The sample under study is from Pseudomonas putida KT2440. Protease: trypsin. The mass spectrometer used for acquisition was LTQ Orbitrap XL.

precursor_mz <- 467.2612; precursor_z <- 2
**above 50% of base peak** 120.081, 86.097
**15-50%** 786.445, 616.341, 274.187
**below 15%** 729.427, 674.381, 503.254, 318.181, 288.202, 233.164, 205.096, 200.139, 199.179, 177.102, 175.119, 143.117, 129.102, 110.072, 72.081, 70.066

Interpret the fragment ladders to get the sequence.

A neutral mass of 932.508 Da follows from the precursor at m/z 467.2612 with charge 2+.

y ladder (C-terminus first), start = water + proton (19.018):
y1 175.119: +156.101 = R
y2 274.187: +99.068 = V
y4 503.254: +229.067 = a gap, perhaps D + N
y5 616.341: +113.087 = L/I
y6 729.427: +113.086 = L/I
y7 786.445: +57.018 = G
Spacing between the final y ion and MH+: 147.07 = F

Starting from a proton (1.007), the b series reads from the N-terminus:
b2 205.096: +204.089 = a gap, perhaps F + G
b3 318.181: +113.085 = L/I

Combined: FGLL[gap 229.067]VR. These steps give only the mass of each gap. Leu and Ile weigh the same, so both are written L.

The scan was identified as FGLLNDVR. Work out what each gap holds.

ND weighs 229.070, for the gap of 229.067.
Peptide mass: 932.508 Da (calculated).

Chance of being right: 99%
Peak annotations:
V immonium 72.081
L/I immonium 86.097
F immonium 120.081
y1 175.119
a2 177.102
b2 205.096
y2 274.187
b3 318.181
y4 503.254
y5 616.341
y6 729.427
y7 786.445